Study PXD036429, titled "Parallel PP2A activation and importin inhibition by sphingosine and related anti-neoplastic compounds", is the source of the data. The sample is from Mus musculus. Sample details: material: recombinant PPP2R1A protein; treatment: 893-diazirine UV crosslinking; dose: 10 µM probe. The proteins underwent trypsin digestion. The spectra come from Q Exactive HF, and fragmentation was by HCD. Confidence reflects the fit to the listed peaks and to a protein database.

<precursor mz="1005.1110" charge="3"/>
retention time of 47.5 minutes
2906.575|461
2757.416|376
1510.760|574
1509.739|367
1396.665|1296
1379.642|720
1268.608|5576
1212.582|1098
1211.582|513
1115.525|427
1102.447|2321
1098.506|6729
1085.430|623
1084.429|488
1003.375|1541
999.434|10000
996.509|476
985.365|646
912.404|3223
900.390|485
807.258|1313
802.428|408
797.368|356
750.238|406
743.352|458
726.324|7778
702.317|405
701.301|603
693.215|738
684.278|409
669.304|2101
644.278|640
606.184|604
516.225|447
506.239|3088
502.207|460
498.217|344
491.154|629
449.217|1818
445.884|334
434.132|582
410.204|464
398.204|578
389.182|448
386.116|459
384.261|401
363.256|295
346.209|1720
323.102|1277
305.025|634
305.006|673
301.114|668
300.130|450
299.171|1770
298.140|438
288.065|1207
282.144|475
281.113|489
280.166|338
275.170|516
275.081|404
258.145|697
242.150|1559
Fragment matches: int(QL) = 242.150 | y2-NH3 = 258.145 | int(CNG) = 275.081 | y2 = 275.170 | b3-H2O = 288.065 | int(GQL) = 299.171 | int(NGQ) = 300.130 | int(QGD) = 301.114 | y3 = 346.209 | b4 = 434.132 | y4 = 449.217 | b5 = 491.154 | y5 = 506.239 | b6 = 606.184 | y6 = 669.304 | b7 = 693.215 | y7 = 726.324 | b8 = 750.238 | b9 = 807.258 | y8 = 912.404 | b11-H2O = 985.365 | y9 = 999.434 | b11 = 1003.375 | b12-H2O = 1084.429 | b12-NH3 = 1085.430 | y10 = 1098.506 | b12 = 1102.447 | y11 = 1211.582 | y12 = 1268.608 | y13-NH3 = 1379.642 | y13 = 1396.665 | y14 = 1509.739
Peptide call: DSCQGDSGGPVVCNGQLQGIVSWGYGCAQK - almost certain, 99%
Monoisotopic mass: 3012.3164 Da; Intensity explained: 80%; Cleavages seen: 21 of 29; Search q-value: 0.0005